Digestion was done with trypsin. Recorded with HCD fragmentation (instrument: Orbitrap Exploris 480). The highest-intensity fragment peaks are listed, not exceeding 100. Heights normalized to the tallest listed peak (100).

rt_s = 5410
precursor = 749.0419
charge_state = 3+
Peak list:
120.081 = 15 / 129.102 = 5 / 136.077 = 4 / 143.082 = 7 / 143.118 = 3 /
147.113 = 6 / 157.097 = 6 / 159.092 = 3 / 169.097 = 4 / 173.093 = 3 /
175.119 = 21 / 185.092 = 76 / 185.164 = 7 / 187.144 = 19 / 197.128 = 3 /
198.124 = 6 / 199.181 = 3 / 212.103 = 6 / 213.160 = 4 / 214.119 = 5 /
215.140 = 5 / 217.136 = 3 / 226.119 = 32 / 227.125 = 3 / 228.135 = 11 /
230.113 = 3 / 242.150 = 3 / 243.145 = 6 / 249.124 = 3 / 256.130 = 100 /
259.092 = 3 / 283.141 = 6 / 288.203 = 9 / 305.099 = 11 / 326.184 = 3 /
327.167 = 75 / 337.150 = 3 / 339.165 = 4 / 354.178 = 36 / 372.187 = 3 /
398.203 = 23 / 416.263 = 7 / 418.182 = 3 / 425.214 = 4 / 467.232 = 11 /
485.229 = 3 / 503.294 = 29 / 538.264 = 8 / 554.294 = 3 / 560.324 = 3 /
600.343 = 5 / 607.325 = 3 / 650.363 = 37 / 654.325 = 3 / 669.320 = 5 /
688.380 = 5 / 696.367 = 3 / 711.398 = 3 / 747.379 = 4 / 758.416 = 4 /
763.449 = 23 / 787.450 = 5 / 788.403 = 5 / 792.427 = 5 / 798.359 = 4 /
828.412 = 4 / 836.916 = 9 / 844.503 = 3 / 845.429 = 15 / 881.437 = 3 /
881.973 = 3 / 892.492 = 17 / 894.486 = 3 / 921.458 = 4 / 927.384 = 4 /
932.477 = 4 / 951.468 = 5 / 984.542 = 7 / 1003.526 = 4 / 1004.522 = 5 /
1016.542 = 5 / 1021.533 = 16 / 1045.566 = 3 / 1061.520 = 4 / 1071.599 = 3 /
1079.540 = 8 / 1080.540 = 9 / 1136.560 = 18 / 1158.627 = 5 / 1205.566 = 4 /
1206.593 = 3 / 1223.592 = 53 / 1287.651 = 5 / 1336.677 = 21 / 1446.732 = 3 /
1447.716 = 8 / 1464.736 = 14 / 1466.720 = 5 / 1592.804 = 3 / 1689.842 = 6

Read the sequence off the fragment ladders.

Charge 3+ and m/z 749.0419 put the neutral mass of the precursor at 2244.104 Da.

y ladder from the C-terminus, baseline water + proton = 19.018:
y1 175.119: +156.101 = R
y2 288.203: +113.084 = L/I
y3 416.263: +128.060 = Q
y4 503.294: +87.031 = S
y5 650.363: +147.069 = F
y6 763.449: +113.086 = L/I
y7 892.492: +129.043 = E
y8 1021.533: +129.041 = E
y9 1136.560: +115.027 = D
y10 1223.592: +87.032 = S
y11 1336.677: +113.085 = L/I
y12 1464.736: +128.059 = Q
y13 1592.804: +128.068 = Q
y14 1689.842: +97.038 = P
Subtracting the last y ion from MH+: 555.27 = an unresolved gap

Beginning at a proton (1.007), read the b ions from the N-terminus:
b2 185.092: +184.085 = a gap that could be P + S
b3 256.130: +71.038 = A
b4 327.167: +71.037 = A
b5 398.203: +71.036 = A

b 398.203 plus y 1689.842 differs from the neutral mass plus two protons by 158.07 = a gap that could be A + S, or G + T

From these steps alone: <184.085>AAA<158.07>PQQLSDEELFSQLR. I and L are not distinguished.

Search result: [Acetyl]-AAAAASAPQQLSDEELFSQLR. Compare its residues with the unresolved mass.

184.085 Da is [Acetyl]-AA, whose residues add up to 184.085.
158.07 Da is SA, whose residues add up to 158.069.
Calculated mass 2244.102 Da; observed 2244.104 Da.

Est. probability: 99%
Marked peaks:
immonium F 120.081
int. AA 143.082
a2 157.097
int. AP 169.097
y1 175.119
b2 185.092
int. PQ-CO 198.124
int. AAS-H2O 212.103
int. AAA 214.119
int. PQ 226.119
a3 228.135
int. AAS 230.113
int. QL 242.150
y4-H2O^2 243.145
b3 256.130
int. EE 259.092
y2 288.203
b4 327.167
int. PQQ 354.178
b5 398.203
y3 416.263
int. APQQ 425.214
y4 503.294
b7-H2O 538.264
int. PQQLS 554.294
y5 650.363
int. PQQLSD 669.320
y6 763.449
y14-NH3^2 836.916
y14^2 845.429
y7 892.492
y17-NH3^2 951.468
y8-H2O 1003.526
b11-H2O 1004.522
y8 1021.533
y9 1136.560
y10 1223.592
y11 1336.677
y12-H2O 1446.732
y12-NH3 1447.716
y12 1464.736
y13 1592.804
y14 1689.842